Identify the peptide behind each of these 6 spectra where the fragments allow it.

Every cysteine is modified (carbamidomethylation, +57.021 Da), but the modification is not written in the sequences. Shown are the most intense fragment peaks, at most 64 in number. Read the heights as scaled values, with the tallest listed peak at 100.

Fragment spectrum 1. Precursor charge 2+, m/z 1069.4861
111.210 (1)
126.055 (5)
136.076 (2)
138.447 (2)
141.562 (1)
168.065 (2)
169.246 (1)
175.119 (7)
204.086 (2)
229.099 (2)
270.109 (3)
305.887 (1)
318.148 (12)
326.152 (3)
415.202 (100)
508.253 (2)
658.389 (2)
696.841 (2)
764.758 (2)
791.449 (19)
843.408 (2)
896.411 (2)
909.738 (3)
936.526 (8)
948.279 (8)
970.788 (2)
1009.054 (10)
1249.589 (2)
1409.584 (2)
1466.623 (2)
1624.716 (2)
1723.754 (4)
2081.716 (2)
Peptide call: ASVGPDSSQMQQVGHDVPPMA
Certainty: weak, 60%
Peak identities: 318.148 -> y3, 415.202 -> y4, 1624.716 -> b16, 1723.754 -> b17, 229.099 -> int. PM, 270.109 -> int. GPD, 326.152 -> int. PPM

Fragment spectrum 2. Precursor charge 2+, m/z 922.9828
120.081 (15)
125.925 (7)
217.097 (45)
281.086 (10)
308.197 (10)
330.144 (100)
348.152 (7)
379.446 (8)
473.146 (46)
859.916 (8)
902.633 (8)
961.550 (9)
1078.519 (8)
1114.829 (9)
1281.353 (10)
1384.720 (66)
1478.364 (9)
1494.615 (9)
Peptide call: [Acetyl]-AFSIPPLPWGYDGLAAK
Certainty: weak, 60%
Peak identities: 1384.720 -> y13, 348.152 -> b3, 330.144 -> b3-H2O, 308.197 -> int. IPP, 120.081 -> imm F

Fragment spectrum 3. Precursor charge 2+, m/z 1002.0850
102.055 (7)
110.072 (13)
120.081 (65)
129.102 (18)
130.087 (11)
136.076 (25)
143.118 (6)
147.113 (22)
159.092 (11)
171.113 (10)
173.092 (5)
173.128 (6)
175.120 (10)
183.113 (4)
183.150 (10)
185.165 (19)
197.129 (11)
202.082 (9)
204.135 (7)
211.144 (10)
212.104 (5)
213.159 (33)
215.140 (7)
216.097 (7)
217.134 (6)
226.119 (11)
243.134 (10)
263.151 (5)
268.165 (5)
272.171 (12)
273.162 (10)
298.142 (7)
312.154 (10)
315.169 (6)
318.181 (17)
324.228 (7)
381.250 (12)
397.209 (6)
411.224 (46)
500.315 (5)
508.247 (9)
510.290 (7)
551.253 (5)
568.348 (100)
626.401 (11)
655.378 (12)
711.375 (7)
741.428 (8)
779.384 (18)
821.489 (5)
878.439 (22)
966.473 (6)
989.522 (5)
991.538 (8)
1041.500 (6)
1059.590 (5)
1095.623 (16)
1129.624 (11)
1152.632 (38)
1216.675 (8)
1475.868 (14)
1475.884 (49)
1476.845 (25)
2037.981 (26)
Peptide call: VLESVPLLGPVMLSPPVQK
Certainty: strong, 90%
Peak identities: 147.113 -> y1, 568.348 -> y5, 655.378 -> y6, 1095.623 -> y10, 1475.868 -> y14, 213.159 -> b2, 129.102 -> y1-H2O, 130.087 -> y1-NH3, 411.224 -> b4-H2O, 510.290 -> b5-H2O, 185.165 -> a2, 268.165 -> int. LGP, 324.228 -> int. PLL, 381.250 -> int. PLLG, 102.055 -> imm E

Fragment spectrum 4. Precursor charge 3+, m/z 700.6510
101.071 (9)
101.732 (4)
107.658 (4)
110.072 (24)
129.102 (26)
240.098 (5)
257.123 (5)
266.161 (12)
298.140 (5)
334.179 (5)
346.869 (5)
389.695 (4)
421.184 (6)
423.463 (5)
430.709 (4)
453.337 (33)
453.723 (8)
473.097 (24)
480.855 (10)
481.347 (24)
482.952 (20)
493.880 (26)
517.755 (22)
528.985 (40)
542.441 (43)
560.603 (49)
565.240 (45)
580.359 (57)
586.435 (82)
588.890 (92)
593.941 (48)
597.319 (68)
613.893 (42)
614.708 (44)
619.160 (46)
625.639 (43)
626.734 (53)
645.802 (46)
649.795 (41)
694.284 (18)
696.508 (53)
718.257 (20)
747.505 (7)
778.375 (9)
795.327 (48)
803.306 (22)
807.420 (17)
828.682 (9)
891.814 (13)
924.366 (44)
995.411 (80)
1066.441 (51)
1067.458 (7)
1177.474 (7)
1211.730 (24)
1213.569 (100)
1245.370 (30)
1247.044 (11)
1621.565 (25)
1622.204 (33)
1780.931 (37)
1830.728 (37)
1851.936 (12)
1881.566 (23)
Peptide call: HKPAESQQQAAETEGSCNK
Certainty: very strong, 99%
Peak identities: 421.184 -> y3, 565.240 -> y5, 694.284 -> y6, 795.327 -> y7, 924.366 -> y8, 995.411 -> y9, 1066.441 -> y10, 266.161 -> b2, 778.375 -> b7, 389.695 -> b7(2+), 453.723 -> b8(2+), 517.755 -> b9(2+), 129.102 -> y1-H2O, 1177.474 -> y11-NH3, 298.140 -> int. PAE, 101.071 -> imm Q, 110.072 -> imm H

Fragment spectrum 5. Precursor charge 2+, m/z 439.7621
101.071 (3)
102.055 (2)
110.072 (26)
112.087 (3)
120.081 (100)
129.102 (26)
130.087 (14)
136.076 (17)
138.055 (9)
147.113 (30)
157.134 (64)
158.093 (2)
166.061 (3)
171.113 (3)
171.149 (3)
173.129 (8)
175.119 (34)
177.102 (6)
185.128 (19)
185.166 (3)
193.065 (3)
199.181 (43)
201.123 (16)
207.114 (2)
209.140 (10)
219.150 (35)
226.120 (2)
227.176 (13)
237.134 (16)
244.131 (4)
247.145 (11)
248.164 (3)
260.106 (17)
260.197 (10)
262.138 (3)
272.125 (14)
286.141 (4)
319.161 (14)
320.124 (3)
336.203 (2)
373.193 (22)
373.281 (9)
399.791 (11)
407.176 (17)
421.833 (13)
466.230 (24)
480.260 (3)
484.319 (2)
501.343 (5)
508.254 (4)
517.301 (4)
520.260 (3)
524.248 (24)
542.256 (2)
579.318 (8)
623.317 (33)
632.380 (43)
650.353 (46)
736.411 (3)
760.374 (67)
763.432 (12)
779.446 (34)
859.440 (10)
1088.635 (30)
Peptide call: VFMQLLK
Certainty: very strong, 99%
Peak identities: 147.113 -> y1, 260.197 -> y2, 373.281 -> y3, 501.343 -> y4, 632.380 -> y5, 779.446 -> y6, 247.145 -> b2, 129.102 -> y1-H2O, 130.087 -> y1-NH3, 219.150 -> a2, 373.193 -> int. MQL, 407.176 -> int. FMQ, 520.260 -> int. FMQL, 101.071 -> imm Q, 120.081 -> imm F

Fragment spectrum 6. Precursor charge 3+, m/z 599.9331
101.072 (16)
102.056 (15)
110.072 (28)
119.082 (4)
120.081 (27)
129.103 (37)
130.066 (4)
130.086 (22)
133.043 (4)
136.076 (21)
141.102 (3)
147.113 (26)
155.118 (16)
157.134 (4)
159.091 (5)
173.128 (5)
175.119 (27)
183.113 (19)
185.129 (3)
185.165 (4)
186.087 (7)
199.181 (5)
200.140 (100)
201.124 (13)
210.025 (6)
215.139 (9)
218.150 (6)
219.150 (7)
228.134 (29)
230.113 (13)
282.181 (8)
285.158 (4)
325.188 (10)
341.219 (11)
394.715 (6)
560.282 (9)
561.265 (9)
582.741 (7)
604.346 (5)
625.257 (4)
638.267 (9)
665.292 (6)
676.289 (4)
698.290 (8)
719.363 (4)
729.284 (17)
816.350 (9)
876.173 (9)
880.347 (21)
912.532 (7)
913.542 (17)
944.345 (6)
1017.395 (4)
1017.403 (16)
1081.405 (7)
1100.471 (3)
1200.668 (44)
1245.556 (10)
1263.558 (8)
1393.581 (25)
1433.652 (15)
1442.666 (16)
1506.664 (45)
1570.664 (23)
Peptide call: NLLTQFHGM[Oxidation]DM[Oxidation]TSDR
Certainty: strong, 90%
Peak identities: 175.119 -> y1, 625.257 -> y5, 944.345 -> y8, 1081.405 -> y9, 1570.664 -> y13, 228.134 -> b2, 341.219 -> b3, 561.265 -> y5-CH4SO, 676.289 -> y6-CH4SO, 880.347 -> y8-CH4SO, 1017.403 -> y9-CH4SO, 1393.581 -> y12-CH4SO, 1506.664 -> y13-CH4SO, 200.140 -> a2, 101.072 -> imm Q, 110.072 -> imm H, 120.081 -> imm F

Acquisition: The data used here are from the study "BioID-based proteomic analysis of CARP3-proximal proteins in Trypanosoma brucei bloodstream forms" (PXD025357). Species: Trypanosoma brucei. Proteins were proteolysed with trypsin. Instrument: Q Exactive. Fragments with a clear isotope pattern were recalculated as singly charged ions.